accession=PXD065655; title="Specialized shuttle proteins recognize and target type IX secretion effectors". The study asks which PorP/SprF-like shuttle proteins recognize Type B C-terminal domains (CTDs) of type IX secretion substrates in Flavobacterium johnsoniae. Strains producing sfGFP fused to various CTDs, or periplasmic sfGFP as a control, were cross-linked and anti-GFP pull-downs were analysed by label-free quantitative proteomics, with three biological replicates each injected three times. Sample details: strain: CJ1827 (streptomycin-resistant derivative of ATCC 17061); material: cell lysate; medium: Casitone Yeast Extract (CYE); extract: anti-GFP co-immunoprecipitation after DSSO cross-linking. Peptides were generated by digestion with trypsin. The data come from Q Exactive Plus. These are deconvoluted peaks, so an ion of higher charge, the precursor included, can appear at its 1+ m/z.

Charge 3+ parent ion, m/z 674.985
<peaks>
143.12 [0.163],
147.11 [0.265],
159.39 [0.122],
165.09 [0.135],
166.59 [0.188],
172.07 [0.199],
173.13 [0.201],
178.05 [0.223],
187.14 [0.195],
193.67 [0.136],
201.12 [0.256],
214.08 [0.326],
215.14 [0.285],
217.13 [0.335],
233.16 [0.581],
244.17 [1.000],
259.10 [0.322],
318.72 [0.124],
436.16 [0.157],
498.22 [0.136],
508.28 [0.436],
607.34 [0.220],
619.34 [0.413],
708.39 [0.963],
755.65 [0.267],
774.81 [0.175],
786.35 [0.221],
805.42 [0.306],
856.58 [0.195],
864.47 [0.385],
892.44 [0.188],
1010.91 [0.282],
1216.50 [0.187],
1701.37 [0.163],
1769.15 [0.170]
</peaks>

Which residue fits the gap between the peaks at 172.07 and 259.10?
The spacing of 87.03 matches serine (S), whose residue mass is 87.03.

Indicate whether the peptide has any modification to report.
Yes, this peptide has carbamidomethylation on the N-terminus.

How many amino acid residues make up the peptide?
The peptide has 18 residues.

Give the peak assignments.
| m/z | ion |
|---|---|
| 147.11 | y1 +K |
| 244.17 | y2 +P |
| 508.28 | y4 +TY |
| 607.34 | y5 +V |
| 708.39 | y6 +T |
| 864.47 | y8 +GV |
| 172.07 | b1 +[Carbamidomethyl]-N |
| 259.10 | b2 +S |
| 786.35 | b7 |
| 1216.50 | b11 |
| 173.13 | internal SI-CO |
| 201.12 | internal SI |

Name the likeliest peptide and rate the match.
[Carbamidomethyl]-NSIGHGYEDEGVTVTYPK - strong

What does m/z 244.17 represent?
That peak, m/z 244.17, is y2: the last 2 residues (PK), charge 1+.

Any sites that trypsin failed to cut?
No missed cleavages.

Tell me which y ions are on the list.
y1, y2, y4, y5, y6 and y8.